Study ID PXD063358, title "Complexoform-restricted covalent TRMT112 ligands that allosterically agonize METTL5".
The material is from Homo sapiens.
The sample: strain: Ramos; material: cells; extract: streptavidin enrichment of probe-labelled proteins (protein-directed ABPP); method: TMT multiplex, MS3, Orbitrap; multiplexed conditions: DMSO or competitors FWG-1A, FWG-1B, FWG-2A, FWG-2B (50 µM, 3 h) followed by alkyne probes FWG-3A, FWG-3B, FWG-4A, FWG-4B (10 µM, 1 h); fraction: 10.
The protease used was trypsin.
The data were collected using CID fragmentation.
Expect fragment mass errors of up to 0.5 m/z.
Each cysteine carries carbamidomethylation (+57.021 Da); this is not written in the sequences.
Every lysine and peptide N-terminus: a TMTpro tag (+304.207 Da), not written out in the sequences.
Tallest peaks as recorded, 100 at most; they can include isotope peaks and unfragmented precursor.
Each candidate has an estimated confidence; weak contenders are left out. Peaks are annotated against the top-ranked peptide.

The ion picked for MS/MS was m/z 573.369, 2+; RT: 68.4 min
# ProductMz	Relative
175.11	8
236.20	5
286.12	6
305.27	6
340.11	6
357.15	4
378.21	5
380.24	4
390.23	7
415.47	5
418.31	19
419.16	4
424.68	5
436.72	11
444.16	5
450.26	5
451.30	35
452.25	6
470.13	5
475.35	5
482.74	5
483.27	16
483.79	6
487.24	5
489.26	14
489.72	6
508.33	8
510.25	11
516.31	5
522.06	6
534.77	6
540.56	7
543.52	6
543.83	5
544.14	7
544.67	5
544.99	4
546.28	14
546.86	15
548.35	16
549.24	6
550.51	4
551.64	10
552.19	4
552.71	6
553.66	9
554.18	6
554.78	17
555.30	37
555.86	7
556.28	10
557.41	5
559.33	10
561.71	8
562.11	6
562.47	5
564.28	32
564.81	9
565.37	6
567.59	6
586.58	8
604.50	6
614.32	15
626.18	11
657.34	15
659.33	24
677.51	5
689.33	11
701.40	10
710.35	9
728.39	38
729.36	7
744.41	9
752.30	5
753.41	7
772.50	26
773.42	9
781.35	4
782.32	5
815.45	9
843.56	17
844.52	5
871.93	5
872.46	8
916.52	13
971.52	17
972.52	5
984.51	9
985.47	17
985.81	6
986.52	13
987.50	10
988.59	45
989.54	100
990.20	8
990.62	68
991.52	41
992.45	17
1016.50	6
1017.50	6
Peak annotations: 175.11 = y1; 487.24 = y4; 657.34 = y6; 728.39 = y7; 418.31 = b1; 489.26 = b2; 546.28 = b3; 659.33 = b4; 772.50 = b5; 843.56 = b6; 971.52 = b7; 286.12 = y2-NH3; 357.15 = y3-NH3; 390.23 = a1; 564.28 = parent-H2O^2+; 419.16 = b1 M+1; 729.36 = y7 M+1; 773.42 = b5 M+1; 844.52 = b6 M+1; 972.52 = b7 M+1
Plausible peptides:
  LAGLLAQR (prob. 99%)
Mods: only the fixed ones
Molecular formula: C45[13C]7H93N13[15N]2O13
Theoretical neutral mass: 1144.7253 Da
Bonds covered: 7 of 7
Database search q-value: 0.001
Protein: Histone deacetylase 7 (HDAC7, Q8WUI4)
Protein positions: 604-611
Species: Homo sapiens
Order not fixed by the main ion series: none